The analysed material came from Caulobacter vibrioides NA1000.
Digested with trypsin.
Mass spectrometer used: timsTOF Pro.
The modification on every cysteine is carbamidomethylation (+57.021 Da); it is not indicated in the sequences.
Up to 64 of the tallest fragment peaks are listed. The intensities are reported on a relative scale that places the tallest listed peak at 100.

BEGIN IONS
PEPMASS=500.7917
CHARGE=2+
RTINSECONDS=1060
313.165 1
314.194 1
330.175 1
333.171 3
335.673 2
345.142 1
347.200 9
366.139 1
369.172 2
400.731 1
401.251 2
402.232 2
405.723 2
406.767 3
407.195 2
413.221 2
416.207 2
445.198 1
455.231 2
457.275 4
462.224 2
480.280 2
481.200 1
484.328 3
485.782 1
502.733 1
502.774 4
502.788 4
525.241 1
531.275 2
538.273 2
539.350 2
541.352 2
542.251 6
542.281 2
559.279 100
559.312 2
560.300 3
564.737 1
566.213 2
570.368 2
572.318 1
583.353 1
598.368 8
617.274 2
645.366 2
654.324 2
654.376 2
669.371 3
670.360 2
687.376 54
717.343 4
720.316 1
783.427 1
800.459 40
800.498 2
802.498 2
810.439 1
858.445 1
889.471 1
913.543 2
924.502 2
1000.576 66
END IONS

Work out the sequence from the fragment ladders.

A neutral mass of 999.569 Da follows from the precursor at m/z 500.7917 with charge 2+.

y ladder from the C-terminus, baseline water + proton = 19.018:
y(n) 347.200: +328.182 = residues not identified by this step
y(n) 462.224: +115.024 = D
y(n) 559.279: +97.055 = P
y(n) 687.376: +128.097 = K
y(n) 800.459: +113.083 = L/I
y(n) 913.543: +113.084 = L/I
Going from the last y ion to the whole peptide (MH+): 87.03 = S

b series, N-terminal end first, starting from the mass of a proton (1.007):
b(n) 539.350: +538.343 = residues not identified by this step
b(n) 654.376: +115.026 = D
(MH+ - H2O) less the final b ion: 328.19 = residues not identified by this step

These singly charged ions give only part of the sequence: SLLKPD<328.182>. L = Leu or Ile.

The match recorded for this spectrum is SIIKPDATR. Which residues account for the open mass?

Gap 328.182 -> ATR (328.186)
Calculated mass 999.571 Da; observed 999.569 Da.

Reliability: 0.99
Ions assigned:
y3-NH3: 330.175
y6-NH3++: 335.673
y3: 347.200
y7++: 400.731
y4-NH3: 445.198
y8++: 457.275
y4: 462.224
b5: 539.350
y5-NH3: 542.251
y5: 559.279
b6: 654.376
y6-H2O: 669.371
y6: 687.376
y7-NH3: 783.427
y7: 800.459
y8: 913.543
precursor: 1000.576